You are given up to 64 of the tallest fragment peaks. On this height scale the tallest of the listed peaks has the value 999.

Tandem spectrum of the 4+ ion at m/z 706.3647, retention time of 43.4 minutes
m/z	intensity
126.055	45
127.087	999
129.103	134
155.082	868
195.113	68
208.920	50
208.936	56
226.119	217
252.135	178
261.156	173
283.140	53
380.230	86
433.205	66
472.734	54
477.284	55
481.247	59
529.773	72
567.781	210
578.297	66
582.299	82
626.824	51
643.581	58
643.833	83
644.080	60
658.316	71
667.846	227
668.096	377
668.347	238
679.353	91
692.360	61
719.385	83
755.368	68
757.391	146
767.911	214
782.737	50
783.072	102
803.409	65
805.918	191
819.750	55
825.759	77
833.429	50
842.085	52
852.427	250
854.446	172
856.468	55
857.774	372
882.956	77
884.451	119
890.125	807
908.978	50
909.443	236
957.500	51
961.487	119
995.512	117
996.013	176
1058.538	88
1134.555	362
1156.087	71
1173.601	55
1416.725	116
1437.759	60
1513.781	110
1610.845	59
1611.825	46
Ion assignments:
y2 261.156
y4 433.205
y6 658.316
y7 755.368
y8 852.427
y9 909.443
y11 1134.555
y11++ 567.781
y14 1416.725
y15 1513.781
y15++ 757.391
y16 1610.845
y16++ 805.918
y17++ 854.446
y18++ 882.956
y20++ 995.512
y24++ 1173.601
y24+++ 782.737
y26+++ 857.774
y26++++ 643.581
y27+++ 890.125
y27++++ 667.846
b2 155.082
b3 252.135
b9 833.429
b11 1058.538
b11++ 529.773
b20++ 957.500
y1-H2O 129.103
a2 127.087
internal-PP 195.113
internal-PQ 226.119
internal-PQG 283.140
internal-PPGK 380.230
internal-PPPGK 477.284
internal-PQGGNK 582.299
y26++++ isotope 643.833
y26++++ 2nd isotope 644.080
y27++++ isotope 668.096
y27++++ 2nd isotope 668.347
y24+++ isotope 783.072
y20++ isotope 996.013
Call: GPPPQGGNKPQGPPPPGKPQGPPPQGDNK (near certain, 99%)
Mods: none
Precursor mass error: +1.3 ppm
Bonds covered: 16 of 28
Source protein: Basic salivary proline-rich protein 2 (PRB2, P02812)
Order taken from the database: G1-P2, P4-Q5, G6-K9, P10-Q11, P16-K18, P19-Q20, P24-Q25, G26-D27, N28-K29

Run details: Sample: Homo sapiens. Sample conditions: material: stimulated saliva; extract: LysC and trypsin digest; method: nano-LC C18 reversed phase, Q Exactive HF, top12 DDA HCD. Fragmentation type: HCD.